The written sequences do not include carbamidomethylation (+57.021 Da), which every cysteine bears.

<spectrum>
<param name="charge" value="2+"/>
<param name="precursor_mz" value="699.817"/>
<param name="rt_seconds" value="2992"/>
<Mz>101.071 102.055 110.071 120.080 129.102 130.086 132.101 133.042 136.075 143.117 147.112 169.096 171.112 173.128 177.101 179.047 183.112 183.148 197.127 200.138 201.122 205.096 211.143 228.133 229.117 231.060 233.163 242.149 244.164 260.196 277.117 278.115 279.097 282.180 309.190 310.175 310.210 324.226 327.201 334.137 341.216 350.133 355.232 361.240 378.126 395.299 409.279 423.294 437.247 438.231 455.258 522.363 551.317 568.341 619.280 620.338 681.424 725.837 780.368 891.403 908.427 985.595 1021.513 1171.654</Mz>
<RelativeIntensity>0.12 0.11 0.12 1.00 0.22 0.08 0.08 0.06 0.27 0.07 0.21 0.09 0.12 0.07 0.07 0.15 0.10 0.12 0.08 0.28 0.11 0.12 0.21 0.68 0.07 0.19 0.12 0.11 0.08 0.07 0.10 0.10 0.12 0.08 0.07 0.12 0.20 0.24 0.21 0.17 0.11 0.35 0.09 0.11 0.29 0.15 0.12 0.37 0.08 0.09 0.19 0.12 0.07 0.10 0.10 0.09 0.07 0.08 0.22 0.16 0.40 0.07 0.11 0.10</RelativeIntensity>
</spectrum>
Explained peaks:
| m/z | ion |
|---|---|
| 120.080 | imm(F) |
| 908.427 | y7 |
| 350.133 | a3 |
| 378.126 | b3 |
| 129.102 | y1-H2O |
| 780.368 | y6 |
| 147.112 | y1 |
| 231.060 | b2 |
| 891.403 | y7-NH3 |
| 101.071 | imm(Q) |
| 361.240 | y3 |
| 1021.513 | y8 |
| 620.338 | y5 |
| 130.086 | y1-NH3 |
| 260.196 | y2 |
| 133.042 | imm(C(cam)) |
Top candidate: DDFIQCCVTLK
Confidence in the match: 99%
Mods: only the fixed ones | Molecular formula: C59H95N15O20S2 | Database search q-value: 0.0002 | Peptide ends: one end was not made by the enzyme | Order taken from the database: C7-V8

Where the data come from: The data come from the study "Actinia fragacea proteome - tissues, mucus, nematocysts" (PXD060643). Species: Actinia fragacea. The sample: extract: SDT buffer protein extract, trypsin digest. The digestion used trypsin. The instrument in this experiment was Q Exactive HF; ions were fragmented by HCD.